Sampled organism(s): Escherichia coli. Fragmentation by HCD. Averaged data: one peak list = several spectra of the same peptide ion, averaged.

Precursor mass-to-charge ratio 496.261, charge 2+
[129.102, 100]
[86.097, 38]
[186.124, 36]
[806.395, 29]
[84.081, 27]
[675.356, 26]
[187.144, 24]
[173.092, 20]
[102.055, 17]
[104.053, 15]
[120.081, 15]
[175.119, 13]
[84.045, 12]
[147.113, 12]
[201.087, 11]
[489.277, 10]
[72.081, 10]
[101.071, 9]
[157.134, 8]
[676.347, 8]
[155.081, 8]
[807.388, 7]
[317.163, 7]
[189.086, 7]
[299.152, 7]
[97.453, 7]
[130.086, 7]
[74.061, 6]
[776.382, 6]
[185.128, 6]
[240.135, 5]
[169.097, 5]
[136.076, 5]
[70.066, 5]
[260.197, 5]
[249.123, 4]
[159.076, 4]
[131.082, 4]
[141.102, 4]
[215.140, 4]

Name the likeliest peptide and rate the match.
- GKMWSNLR | firm

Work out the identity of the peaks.
86.097 Imm-L/I; 186.124 b2; 806.395 y6; 84.081 Imm-K-NH3; 675.356 y5; 104.053 Imm-M; 175.119 y1; 489.277 y4; 807.388 y6 isotope; 317.163 b3; 299.152 b3-H2O; 169.097 b2-NH3

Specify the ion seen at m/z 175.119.
The annotation at m/z 175.119 is y1, which stands for the last residue (R), charge 1+.

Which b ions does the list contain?
b2 and b3.

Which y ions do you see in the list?
y1, y4, y5 and y6.